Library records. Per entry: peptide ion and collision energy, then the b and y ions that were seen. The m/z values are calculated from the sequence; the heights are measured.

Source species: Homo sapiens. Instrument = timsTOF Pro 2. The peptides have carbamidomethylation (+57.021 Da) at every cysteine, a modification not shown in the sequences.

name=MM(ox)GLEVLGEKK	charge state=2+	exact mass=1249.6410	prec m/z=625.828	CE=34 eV
976.448|100.0 b9
972.572|18.5 y9
802.467|91.6 y7
677.300|70.0 b6
673.424|65.4 y6
578.231|70.8 b5
574.356|66.2 y5
461.272|45.4 y4
336.105|83.1 b3
279.083|56.2 b2
END

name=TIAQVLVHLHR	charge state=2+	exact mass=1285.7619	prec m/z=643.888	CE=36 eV
1185.721|3.8 y10
1072.637|36.0 y9
1001.600|25.0 y8
873.542|100.0 y7
774.473|57.2 y6
661.389|53.8 y5
626.387|22.5 b6
562.321|45.8 y4
425.262|47.9 y3
312.178|48.3 y2
215.139|49.1 b2
END

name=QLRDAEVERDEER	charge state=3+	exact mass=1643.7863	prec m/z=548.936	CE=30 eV
735.845|75.9 b12^2
713.358|51.3 b6
671.323|100.0 b11^2
624.279|66.5 y10^2
606.802|36.1 b10^2
566.765|90.6 y9^2
549.289|42.4 b9^2
548.231|74.9 y4
513.278|94.2 b4
433.204|63.9 y3
END

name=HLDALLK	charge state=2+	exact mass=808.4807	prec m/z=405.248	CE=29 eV
672.429|77.9 y6
559.345|63.6 y5
550.298|38.6 b5
444.318|100.0 y4
437.214|91.4 b4
373.281|67.1 y3
366.177|88.6 b3
END

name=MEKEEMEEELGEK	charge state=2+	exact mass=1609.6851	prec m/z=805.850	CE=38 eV
1479.652|35.8 y12
1464.587|50.9 b12
1335.544|63.5 b11
1278.523|61.6 b10
1222.514|42.1 y10
1093.472|92.4 y9
964.429|63.5 y8
907.354|75.5 b7
833.389|71.0 y7
704.346|100.0 y6
647.271|63.5 b5
575.304|62.9 y5
518.228|59.8 b4
446.261|59.8 y4
333.177|83.0 y3
END

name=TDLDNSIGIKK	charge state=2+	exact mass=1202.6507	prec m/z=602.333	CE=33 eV
1102.610|50.5 y10
1057.552|40.1 b10
987.583|50.2 y9
874.499|100.0 y8
816.373|17.2 b8
759.472|34.8 y7
645.429|17.2 y6
559.236|44.4 b5
445.313|35.5 y4
445.193|38.7 b4
275.208|52.0 y2
217.082|73.8 b2
END